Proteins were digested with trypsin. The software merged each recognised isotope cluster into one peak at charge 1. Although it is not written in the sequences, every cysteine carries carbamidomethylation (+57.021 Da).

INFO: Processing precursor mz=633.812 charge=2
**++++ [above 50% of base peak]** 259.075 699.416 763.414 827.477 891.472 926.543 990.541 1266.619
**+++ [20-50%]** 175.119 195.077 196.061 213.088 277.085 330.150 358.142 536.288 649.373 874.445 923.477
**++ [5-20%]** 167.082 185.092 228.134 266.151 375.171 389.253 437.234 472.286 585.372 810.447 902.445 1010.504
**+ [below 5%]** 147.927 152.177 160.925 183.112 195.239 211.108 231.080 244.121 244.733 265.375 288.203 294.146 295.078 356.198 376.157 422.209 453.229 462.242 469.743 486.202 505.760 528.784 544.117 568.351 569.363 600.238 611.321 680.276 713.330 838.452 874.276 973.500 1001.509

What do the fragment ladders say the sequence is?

Given a precursor m/z of 633.812 and a charge of 2+, the neutral mass equals 1265.609 Da.

The y-ion series, read from the C-terminus, with a start of 19.018 (water plus a proton):
y1 175.119: +156.101 = R
y2 288.203: +113.084 = L/I
y3 389.253: +101.050 = T
y4 536.288: +147.035 = M(+15.99)
y5 649.373: +113.085 = L/I
y6 763.414: +114.041 = N
y7 891.472: +128.058 = Q
y8 990.541: +99.069 = V
Remainder from the last y ion to MH+: 276.08 = maybe E + M(+15.99); order not shown

b series read N-terminus first; origin at a proton (1.007):
b2 277.085: +276.078 = maybe E + M(+15.99); order not shown
b3 376.157: +99.072 = V

Combined: [276.078]VQNLM(+15.99)TLR. These steps give only the mass of each gap. Any L could be I.

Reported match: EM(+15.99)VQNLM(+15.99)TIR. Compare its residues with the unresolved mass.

276.078 = EM(+15.99) (calculated 276.078)
Peptide mass: 1265.611 Da (calculated).

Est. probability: 0.99
Assignments: 175.119 y1; 213.088 b2-CH4SO; 228.134 internal-VQ; 259.075 b2-H2O; 277.085 b2; 288.203 y2; 358.142 b3-H2O; 375.171 internal-M(+15.99)VQ; 376.157 b3; 389.253 y3; 437.234 y7-H2O^2+; 472.286 y4-CH4SO; 486.202 b4-H2O; 536.288 y4; 585.372 y5-CH4SO; 600.238 b5-H2O; 649.373 y5; 699.416 y6-CH4SO; 713.330 b6-H2O; 763.414 y6; 827.477 y7-CH4SO; 874.445 y7-NH3; 891.472 y7; 926.543 y8-CH4SO; 990.541 y8; 1266.619 prec